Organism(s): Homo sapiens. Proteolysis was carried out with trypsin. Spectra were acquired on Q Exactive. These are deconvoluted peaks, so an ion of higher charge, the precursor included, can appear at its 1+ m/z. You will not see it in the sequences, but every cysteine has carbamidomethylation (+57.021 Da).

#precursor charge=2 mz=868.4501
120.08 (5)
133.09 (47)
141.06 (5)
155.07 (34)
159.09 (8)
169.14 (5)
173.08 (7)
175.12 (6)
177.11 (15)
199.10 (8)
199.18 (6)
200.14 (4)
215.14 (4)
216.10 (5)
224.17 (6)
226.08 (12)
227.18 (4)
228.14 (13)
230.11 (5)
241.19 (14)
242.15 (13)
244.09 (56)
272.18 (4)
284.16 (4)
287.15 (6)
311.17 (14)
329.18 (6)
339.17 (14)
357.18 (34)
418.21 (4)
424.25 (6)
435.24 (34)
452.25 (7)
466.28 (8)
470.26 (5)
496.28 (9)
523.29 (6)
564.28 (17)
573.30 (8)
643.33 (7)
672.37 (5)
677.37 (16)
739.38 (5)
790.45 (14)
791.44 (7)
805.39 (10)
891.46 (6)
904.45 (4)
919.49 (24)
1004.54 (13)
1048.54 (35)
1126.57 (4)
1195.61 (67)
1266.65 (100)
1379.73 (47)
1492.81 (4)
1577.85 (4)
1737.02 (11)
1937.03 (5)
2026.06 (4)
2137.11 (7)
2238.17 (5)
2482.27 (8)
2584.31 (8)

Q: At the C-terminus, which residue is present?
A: Arginine (R).

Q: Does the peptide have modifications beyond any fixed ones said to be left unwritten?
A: The answer is no.

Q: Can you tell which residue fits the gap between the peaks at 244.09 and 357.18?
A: A residue mass of 113.08, that of leucine or isoleucine (L/I), matches the observed gap of 113.09.

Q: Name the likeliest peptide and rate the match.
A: ENIIAFEEIIEPYR, confident, 99%

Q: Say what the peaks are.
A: 120.08 (imm(F)); 175.12 (y1); 199.18 (int. II-28); 200.14 (int. NI-28); 216.10 (a2); 226.08 (b2-18); 227.18 (int. II); 228.14 (int. NI); 244.09 (b2); 329.18 (a3); 339.17 (b3-18); 357.18 (b3); 418.21 (y3-17); 435.24 (y3); 452.25 (b4-18); 470.26 (b4); 523.29 (b5-18); 564.28 (y4); 677.37 (y5); 790.45 (y6); 919.49 (y7); 1048.54 (y8); 1195.61 (y9); 1266.65 (y10); 1379.73 (y11); 1492.81 (y12)